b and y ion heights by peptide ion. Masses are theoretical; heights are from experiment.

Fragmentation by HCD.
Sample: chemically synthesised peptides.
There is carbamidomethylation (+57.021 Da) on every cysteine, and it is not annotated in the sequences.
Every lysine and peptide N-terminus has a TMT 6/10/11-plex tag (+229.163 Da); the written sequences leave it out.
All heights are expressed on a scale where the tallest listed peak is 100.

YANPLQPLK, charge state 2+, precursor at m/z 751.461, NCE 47
BEGIN PEAKS
393.23  100.0 <b1>
578.31  100.0 <b3>
376.28  70.0 <y1>
464.27  62.0 <b2>
586.41  59.0 <y3>
675.37  17.0 <b4>
489.36  16.0 <y2>
788.45  11.0 <b5>
916.51  4.0 <b6>
714.47  3.0 <y4>
827.56  2.0 <y5>
924.61  2.0 <y6>
END PEAKS

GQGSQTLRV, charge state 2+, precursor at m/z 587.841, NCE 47
BEGIN PEAKS
687.36  100.0 <b5>
559.30  93.0 <b4>
472.27  70.0 <b3>
287.19  45.0 <b1>
415.25  44.0 <b2>
788.41  44.0 <b6>
760.43  43.0 <y7>
274.19  20.0 <y2>
529.30  12.0 <b8++>
488.32  8.0 <y4>
888.49  5.0 <y8>
703.41  4.0 <y6>
END PEAKS

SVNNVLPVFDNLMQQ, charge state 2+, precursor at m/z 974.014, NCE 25
BEGIN PEAKS
856.51  100.0 <b6>
743.42  25.0 <b5>
275.14  20.0 <y2>
1052.63  15.0 <b8>
1091.52  15.0 <y9>
406.18  13.0 <y3>
1541.85  8.0 <b12>
147.08  6.0 <y1>
644.36  6.0 <b4>
1672.89  6.0 <b13>
530.31  4.0 <b3>
1204.60  4.0 <y10>
1199.70  3.0 <b9>
1314.73  3.0 <b10>
1428.77  3.0 <b11>
END PEAKS